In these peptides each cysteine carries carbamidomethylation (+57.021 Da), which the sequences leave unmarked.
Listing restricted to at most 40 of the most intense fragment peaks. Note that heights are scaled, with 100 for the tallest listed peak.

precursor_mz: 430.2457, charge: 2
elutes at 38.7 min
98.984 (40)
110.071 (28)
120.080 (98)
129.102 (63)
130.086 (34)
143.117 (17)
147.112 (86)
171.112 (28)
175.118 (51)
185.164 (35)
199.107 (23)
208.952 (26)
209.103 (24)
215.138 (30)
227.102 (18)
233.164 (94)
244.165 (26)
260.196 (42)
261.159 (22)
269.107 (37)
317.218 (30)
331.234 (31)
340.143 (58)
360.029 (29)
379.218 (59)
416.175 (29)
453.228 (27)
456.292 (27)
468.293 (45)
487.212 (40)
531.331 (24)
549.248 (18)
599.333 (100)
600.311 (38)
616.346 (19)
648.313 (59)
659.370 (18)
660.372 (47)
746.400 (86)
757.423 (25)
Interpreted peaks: 147.112 y1+, 260.196 y2+, 331.234 y3+, 468.293 y4+, 599.333 y5+, 746.400 y6+, 261.159 b2+, 129.102 y1-H2O+, 130.086 y1-NH3+, 233.164 a2+, 209.103 int(HA), 269.107 int(MH), 340.143 int(MHA), 416.175 int(FMH), 453.228 int(MHAL), 487.212 int(FMHA), 110.071 imm. H, 120.080 imm. F
Call: LFMHALK
Match confidence: 99%
PTMs: none
Molecular formula: C41H66N10O8S
Calculated mass: 858.4786 Da
Precursor error: -2.0 ppm
Share of listed intensity explained: 58%
Bond coverage: 6 of 6

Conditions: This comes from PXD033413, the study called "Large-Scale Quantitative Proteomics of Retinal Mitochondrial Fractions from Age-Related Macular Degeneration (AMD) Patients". The biological material was derived from Homo sapiens. Recorded for this sample: material: retinal pigment epithelium, organelle-enriched fraction; clinical group: early AMD (Minnesota Grading System stage 2). Digestion: trypsin. The instrument used was Orbitrap Fusion Lumos.